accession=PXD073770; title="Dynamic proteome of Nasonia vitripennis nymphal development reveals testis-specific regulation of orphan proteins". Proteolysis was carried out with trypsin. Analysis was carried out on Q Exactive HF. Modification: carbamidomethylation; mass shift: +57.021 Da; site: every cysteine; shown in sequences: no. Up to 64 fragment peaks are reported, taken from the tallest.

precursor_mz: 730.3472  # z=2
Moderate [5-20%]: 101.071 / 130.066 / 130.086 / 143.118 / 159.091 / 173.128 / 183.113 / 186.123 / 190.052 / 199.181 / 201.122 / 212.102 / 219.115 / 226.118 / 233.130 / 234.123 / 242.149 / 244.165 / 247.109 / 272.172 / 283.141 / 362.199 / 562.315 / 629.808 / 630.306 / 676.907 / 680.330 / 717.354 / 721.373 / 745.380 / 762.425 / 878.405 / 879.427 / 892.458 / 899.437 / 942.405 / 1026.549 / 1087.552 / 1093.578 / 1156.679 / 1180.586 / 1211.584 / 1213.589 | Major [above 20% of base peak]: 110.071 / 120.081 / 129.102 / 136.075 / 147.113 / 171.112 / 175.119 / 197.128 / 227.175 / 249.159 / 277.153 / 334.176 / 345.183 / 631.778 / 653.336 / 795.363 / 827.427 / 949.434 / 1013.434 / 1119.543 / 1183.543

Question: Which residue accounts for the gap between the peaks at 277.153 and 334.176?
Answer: Taking the difference yields 57.023, in agreement with glycine (G), residue mass 57.021.

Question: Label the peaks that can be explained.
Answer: [(175.119, "y1"), (680.330, "y5"), (795.363, "y6"), (942.405, "y7"), (1013.434, "y8"), (1183.543, "y10"), (277.153, "b2"), (334.176, "b3"), (878.405, "y7-CH4SO"), (949.434, "y8-CH4SO"), (1119.543, "y10-CH4SO"), (249.159, "a2"), (242.149, "internal GLA"), (136.075, "Y immonium")]

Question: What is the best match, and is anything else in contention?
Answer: YIGLAM(+15.99)DENYVR
Posterior probability: 99%

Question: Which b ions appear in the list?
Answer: b2 and b3.

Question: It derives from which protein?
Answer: Aminopeptidase (A0A7M7TCR3), residues 838 to 849; it is shared, with other genes numbering 1.

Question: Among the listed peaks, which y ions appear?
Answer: y1, y5, y6, y7, y8 and y10.